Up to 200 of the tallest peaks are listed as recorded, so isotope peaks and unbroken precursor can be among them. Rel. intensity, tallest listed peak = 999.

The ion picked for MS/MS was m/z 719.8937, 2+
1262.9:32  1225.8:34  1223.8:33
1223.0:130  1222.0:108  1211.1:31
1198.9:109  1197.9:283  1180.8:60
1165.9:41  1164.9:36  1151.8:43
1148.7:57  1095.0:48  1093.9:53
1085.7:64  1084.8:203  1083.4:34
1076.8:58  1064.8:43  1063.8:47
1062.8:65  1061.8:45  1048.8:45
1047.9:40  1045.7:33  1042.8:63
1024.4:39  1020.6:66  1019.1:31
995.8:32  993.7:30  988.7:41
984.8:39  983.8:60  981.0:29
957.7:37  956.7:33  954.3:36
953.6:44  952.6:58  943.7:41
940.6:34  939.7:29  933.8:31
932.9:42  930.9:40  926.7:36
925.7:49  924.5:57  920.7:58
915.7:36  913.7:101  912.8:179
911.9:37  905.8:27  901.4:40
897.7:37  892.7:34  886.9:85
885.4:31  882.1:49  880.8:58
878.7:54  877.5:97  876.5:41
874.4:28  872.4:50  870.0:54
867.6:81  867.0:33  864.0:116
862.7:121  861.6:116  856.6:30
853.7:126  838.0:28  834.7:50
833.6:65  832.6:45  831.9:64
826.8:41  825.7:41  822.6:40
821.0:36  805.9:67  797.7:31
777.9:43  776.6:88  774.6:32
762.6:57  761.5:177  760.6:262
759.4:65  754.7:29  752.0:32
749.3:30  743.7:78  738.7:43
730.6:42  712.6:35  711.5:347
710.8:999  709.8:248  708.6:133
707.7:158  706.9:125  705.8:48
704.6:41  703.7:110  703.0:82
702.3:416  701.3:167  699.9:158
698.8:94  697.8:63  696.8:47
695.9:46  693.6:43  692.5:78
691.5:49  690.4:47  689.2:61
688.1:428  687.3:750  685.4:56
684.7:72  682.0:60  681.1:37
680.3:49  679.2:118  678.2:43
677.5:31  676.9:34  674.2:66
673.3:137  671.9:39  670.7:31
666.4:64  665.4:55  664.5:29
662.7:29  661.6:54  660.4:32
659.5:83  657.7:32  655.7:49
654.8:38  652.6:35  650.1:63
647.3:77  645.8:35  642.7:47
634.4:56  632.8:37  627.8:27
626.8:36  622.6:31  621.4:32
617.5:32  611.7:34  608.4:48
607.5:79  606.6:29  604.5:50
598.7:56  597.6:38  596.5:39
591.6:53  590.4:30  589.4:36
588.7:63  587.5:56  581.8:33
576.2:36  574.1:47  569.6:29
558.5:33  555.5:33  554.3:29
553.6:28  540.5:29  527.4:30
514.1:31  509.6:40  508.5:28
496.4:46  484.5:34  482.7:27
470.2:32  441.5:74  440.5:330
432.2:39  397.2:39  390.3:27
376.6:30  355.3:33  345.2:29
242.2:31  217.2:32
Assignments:
p-H2O++ 710.8
y11 1197.9
y10 1084.8
y8 912.8
y11 M+1 1198.9
y8 M+1 913.7
y10 M+1 1085.7
b10 1042.8
y9 983.8
y4 496.4
y7 825.7
b9 943.7
b5-H2O 509.6
y9 M+1 984.8
Proposed peptides:
  LQLTASSEIVYSK, near certain, 99%
Molecular formula: C64H107N15O22
Monoisotopic mass: 1437.7715 Da
Backbone bonds with an ion: 7 of 12

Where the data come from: Organism(s): Selaginella moellendorffii. Recorded for this sample: run type: fraction series; material: green tissue; extract: native protein extract, size exclusion chromatography; fraction: SEC fraction 12. Proteins were proteolysed with trypsin. Instrument for these spectra: Orbitrap Fusion Lumos. Fragment m/z values are accurate only to about 0.5.